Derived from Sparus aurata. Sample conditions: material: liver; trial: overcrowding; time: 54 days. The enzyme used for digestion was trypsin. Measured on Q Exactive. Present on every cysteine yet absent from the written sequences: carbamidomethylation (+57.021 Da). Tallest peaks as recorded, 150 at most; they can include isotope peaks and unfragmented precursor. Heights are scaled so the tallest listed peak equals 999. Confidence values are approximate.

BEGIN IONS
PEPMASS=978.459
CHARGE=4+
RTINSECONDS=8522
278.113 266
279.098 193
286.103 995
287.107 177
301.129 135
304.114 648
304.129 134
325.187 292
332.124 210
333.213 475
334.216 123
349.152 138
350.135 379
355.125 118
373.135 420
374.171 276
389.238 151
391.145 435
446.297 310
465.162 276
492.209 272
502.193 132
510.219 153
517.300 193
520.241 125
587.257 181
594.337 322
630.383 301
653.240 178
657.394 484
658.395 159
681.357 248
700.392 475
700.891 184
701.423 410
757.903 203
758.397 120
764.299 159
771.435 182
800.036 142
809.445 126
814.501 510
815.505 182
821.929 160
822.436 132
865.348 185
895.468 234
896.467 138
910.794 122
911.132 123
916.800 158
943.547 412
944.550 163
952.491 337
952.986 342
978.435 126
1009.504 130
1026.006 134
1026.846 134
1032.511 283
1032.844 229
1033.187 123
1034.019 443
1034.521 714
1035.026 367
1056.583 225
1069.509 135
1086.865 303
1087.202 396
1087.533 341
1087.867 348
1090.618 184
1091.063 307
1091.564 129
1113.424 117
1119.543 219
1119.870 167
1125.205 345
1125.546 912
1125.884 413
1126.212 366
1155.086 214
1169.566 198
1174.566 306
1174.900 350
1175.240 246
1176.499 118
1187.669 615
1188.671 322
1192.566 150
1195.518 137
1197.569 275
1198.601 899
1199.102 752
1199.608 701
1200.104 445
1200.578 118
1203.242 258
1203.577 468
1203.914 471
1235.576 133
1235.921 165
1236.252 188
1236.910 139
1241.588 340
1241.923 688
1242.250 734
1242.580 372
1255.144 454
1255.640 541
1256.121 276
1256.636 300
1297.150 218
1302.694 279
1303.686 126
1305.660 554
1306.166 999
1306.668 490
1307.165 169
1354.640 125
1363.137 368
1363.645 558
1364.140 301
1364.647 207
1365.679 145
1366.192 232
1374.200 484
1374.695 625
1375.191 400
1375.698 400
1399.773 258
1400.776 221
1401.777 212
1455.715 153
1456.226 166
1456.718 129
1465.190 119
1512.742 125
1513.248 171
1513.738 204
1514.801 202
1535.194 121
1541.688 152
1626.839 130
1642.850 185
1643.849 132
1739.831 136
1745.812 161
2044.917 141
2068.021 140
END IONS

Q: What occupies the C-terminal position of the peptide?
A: Lysine, symbol K.

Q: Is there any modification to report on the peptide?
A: None.

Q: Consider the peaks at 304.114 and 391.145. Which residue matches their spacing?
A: A difference of 87.031 is observed; it matches serine (S), residue mass 87.032.

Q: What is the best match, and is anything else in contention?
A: STDSFDYANYHTISEIYNFQDMLVRENPNLVSK [very strong]

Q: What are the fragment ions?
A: y22++ isotope = 1306.17, b3-H2O+ = 286.10, y28+++ isotope = 1125.55, y20++ = 1198.60, y20++ isotope = 1199.10, y31+++ 2nd isotope = 1242.25, y17++ isotope = 1034.52, y20++ 2nd isotope = 1199.61, y31+++ isotope = 1241.92, b3+ = 304.11, y23++ isotope = 1374.70, y22++ = 1305.66, y21++ isotope = 1255.64, y22++ 2nd isotope = 1306.67, y6+ = 657.39, y23++ = 1374.20, y3+ = 333.21, y12++ = 700.39, y30+++ 2nd isotope = 1203.91, y30+++ isotope = 1203.58, y21++ = 1255.14, y20++ 3rd isotope = 1200.10, y17++ = 1034.02, b4+ = 391.15, b4-H2O+ = 373.14, y28+++ 2nd isotope = 1125.88, y23++ 3rd isotope = 1375.70, y23++ 2nd isotope = 1375.19, y27+++ isotope = 1087.20, internal DSF = 350.14, y31+++ 3rd isotope = 1242.58, y17++ 2nd isotope = 1035.03, y28+++ 3rd isotope = 1126.21, y27+++ 3rd isotope = 1087.87, y28+++ = 1125.21, y16++ isotope = 952.99, y27+++ 2nd isotope = 1087.53, y31+++ = 1241.59, y16++ = 952.49, y4+ = 446.30, y27+++ = 1086.87, internal PNL = 325.19, y26+++ = 1032.51, internal DSFD = 465.16, internal NY = 278.11, y12+ = 1399.77, y30+++ = 1203.24, y15++ = 895.47, y23-NH3++ isotope = 1366.19, y26+++ isotope = 1032.84, y9+ = 1056.58, y12+ isotope = 1400.78, y22-NH3++ = 1297.15, y19++ = 1155.09, y12+ 2nd isotope = 1401.78, internal DSF-H2O = 332.12, y25++ 2nd isotope = 1513.74, y13++ = 757.90, y13+ = 1514.80, internal DY = 279.10, y14+ = 1642.85, y12++ isotope = 700.89, y7+ = 771.44, b6+ = 653.24, b3-H2O+ isotope = 287.11, y25++ isotope = 1513.25, y22++ 3rd isotope = 1307.17, y24++ isotope = 1456.23, y14++ = 821.93, y6+ isotope = 658.40, y24++ = 1455.72, y23-NH3++ = 1365.68, internal YAN = 349.15, internal YH = 301.13, y14+ isotope = 1643.85, y14++ isotope = 822.44, y24++ 2nd isotope = 1456.72, internal EIYN = 520.24, y25++ = 1512.74, y3+ isotope = 334.22, y26+++ 2nd isotope = 1033.19

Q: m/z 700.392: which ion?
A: The peak at m/z 700.392 comes from y12++, that is, the last 12 residues (MLVRENPNLVSK), charge 2+.

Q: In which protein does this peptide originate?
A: Carboxypeptidase A1 (CPA1, A0A671V097), residues 127 to 159.

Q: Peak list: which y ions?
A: y3, y4, y6, y7, y9, y12, y13, y14, y15, y16, y17, y19, y20, y21, y22, y23, y24, y25, y26, y27, y28, y30 and y31.

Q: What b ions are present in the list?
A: b3, b4 and b6.